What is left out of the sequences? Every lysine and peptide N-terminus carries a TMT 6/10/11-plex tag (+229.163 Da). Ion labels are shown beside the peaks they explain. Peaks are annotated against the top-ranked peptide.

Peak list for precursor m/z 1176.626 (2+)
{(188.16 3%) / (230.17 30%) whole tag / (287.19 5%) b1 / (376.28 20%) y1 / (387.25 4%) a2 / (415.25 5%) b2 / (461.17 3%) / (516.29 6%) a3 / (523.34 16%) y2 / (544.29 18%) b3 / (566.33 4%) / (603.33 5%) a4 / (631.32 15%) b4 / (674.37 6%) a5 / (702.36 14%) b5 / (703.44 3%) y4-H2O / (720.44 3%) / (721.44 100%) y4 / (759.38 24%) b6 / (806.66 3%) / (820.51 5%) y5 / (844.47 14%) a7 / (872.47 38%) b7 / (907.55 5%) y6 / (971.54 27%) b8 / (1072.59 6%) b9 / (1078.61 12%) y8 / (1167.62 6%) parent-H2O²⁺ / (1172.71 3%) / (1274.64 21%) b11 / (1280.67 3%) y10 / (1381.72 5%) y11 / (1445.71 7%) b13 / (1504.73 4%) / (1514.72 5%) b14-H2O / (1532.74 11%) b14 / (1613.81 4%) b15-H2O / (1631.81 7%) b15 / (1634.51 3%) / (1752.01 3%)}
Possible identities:
  GQESAGIVTSDGNSVPTFK: confident
Modified residues: only the fixed ones
Backbone bonds with an ion: 15 of 18
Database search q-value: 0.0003
From protein: Amidophosphoribosyltransferase (PPAT, A0A8I3S068)
Location: 59-77
Organism: Canis lupus

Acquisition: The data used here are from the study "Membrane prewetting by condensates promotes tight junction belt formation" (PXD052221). Sample from Canis lupus familiaris. Recorded for this sample: strain: MDCK-II. The digestion used trypsin. Run on Orbitrap Fusion Lumos.